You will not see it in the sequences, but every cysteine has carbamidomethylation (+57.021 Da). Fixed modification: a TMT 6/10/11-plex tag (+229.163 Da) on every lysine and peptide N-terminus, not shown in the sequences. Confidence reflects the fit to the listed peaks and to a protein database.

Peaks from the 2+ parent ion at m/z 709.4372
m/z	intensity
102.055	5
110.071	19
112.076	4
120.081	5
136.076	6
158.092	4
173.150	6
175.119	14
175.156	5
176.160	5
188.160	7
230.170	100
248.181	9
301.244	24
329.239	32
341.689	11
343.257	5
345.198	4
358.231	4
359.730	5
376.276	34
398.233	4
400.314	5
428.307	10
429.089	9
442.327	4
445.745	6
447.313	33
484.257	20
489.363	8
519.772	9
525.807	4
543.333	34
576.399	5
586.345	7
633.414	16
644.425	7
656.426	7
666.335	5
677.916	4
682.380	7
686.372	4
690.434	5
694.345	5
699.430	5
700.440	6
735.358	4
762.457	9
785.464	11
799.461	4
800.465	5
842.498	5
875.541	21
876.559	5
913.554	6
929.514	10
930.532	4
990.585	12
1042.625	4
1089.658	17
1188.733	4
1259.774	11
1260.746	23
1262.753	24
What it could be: {"VVDLEGSLK": 0.99}
Modified residues: only the fixed ones | Precursor mass error: +0.3 ppm | Share of listed intensity explained: 47% | Protein match: Leucine rich repeat containing 47 (Lrrc47, F1LT49) | Residues: 573-581 | Protein's organism: Rattus norvegicus | Measured neutral mass: 1416.860 Da
Fragment assignments: 102.055 [imm. E], 230.170 [intact tag], 301.244 [a1], 329.239 [b1], 376.276 [y1], 400.314 [a2], 428.307 [b2], 489.363 [y2], 543.333 [b3], 576.399 [y3], 633.414 [y4], 656.426 [b4], 700.440 [p-18^2], 762.457 [y5], 785.464 [b5], 875.541 [y6], 929.514 [b7]

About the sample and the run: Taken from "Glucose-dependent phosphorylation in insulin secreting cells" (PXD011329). Sample species: Rattus norvegicus. Recorded for this sample: strain: INS-1E; material: cell lysate; medium: Krebs-Ringer bicarbonate HEPES buffer; multiplexed conditions: high glucose 16.7 mM and low glucose 2.5 mM at 5, 30 and 60 min. The protease used was trypsin. The data come from LTQ Orbitrap Elite.